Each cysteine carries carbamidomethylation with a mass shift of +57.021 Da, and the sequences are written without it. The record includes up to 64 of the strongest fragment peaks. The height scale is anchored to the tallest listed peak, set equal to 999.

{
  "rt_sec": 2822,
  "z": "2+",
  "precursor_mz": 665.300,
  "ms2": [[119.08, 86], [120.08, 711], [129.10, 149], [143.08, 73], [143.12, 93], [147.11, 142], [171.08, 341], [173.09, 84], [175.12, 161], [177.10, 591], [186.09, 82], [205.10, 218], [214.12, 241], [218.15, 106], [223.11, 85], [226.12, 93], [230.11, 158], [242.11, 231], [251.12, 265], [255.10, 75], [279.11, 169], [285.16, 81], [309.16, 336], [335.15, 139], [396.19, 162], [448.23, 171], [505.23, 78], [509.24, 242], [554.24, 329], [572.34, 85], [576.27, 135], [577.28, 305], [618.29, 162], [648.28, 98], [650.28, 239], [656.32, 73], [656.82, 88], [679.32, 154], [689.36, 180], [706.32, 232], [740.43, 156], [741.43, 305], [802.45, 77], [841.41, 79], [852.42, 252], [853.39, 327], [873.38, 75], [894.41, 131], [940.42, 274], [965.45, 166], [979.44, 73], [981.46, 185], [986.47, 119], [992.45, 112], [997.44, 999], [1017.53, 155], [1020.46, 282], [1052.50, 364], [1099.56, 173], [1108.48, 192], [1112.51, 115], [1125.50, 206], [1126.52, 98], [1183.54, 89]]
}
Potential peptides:
1) GFQGSFEELCR (very high)
Elemental formula: C57H84N16O19S
Calculated mass: 1328.5819 Da
From protein: Long-chain-fatty-acid--CoA ligase 1 (Acsl1, P18163)
Residues: 617-627
Precursor neutral mass: 1328.585 Da
Order not fixed by the main ion series: G1-F2
Peaks accounted for:
120.08 imm(F)
175.12 y1
177.10 a2
205.10 b2
335.15 y2
448.23 y3
554.24 y9-H2O²⁺
577.28 y4
706.32 y5
853.39 y6
940.42 y7
979.44 y8-H2O
997.44 y8
1108.48 y9-NH3
1125.50 y9

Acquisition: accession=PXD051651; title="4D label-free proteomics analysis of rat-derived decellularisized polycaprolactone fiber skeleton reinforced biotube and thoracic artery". Derived from Rattus norvegicus. Sample details: material: decellularized polycaprolactone fiber reinforced biotube. The protein sample was treated with trypsin for digestion. Run on Orbitrap Fusion, fragmented with HCD.